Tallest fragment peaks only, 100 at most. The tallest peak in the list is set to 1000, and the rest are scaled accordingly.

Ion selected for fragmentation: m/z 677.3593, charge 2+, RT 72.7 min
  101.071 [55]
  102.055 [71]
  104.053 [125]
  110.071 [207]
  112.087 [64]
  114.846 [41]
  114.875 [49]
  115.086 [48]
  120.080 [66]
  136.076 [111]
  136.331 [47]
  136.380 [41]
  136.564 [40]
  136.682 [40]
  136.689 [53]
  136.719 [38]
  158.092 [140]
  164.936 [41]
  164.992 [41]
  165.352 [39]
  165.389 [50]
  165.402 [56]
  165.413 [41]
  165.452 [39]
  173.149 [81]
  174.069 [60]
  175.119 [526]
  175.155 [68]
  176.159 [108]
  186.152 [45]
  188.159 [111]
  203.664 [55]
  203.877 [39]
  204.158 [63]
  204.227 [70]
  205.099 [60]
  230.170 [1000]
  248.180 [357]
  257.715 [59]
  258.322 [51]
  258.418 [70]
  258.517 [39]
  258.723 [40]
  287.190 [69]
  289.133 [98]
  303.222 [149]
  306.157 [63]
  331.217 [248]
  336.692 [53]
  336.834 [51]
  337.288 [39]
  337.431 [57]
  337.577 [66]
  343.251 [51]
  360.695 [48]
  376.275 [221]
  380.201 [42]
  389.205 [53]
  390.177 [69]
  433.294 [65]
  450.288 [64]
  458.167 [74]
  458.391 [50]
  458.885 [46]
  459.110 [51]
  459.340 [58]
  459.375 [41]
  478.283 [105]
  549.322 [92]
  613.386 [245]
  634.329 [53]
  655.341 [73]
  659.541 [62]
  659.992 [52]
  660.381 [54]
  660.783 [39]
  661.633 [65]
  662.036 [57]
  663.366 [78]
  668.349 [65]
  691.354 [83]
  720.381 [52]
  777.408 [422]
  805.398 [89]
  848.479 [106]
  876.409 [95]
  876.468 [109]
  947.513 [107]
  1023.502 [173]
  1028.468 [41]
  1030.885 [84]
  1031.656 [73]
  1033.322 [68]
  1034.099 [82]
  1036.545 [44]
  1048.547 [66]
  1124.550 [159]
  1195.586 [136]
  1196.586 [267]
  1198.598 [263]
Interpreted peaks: Imm-M = 104.053, Imm-R-NH3 = 112.087, Imm-F = 120.080, y1-NH3 = 158.092, y1 = 175.119, whole tag = 230.170, y2-NH3 = 289.133, a1 = 303.222, y2 = 306.157, b1 = 331.217, y3-NH3 = 390.177, a2 = 450.288, b2 = 478.283, b3 = 549.322, y6 = 634.329, b4 = 663.366, p-H2O++ = 668.349, y7 = 691.354, b5 = 720.381, b6 = 777.408, y8 = 805.398, a7 = 848.479, b7 = 876.468, b8 = 947.513, y10 = 1023.502
Interpretation: [TMT6plex]-TFANGGVATMR
ID confidence: 99%
Chemical formula: C55[13C]4H97N16[15N]O17S | Precursor error: -2.4 ppm | Share of listed intensity explained: 42% | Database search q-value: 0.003 | From protein: Phosphopentomutase (Pgm2, Q7TSV4) | Location: 556-566 | Species: Mus musculus | Neutral mass: 1352.704 Da | Specificity: one end was not made by the enzyme | Residues the ladder does not order: none

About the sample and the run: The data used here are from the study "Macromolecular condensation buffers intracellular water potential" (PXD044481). The origin of the sample is Mus musculus. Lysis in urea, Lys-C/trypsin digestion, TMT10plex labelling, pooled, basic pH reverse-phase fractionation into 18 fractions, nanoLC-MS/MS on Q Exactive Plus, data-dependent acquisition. Recorded for this sample: material: primary lung fibroblasts; tmt channels: control, hypoosmotic, hyperosmotic, low temperature, high temperature (duplicates) mixed in one run. Protein cleavage by trypsin. Precursors were fragmented using HCD.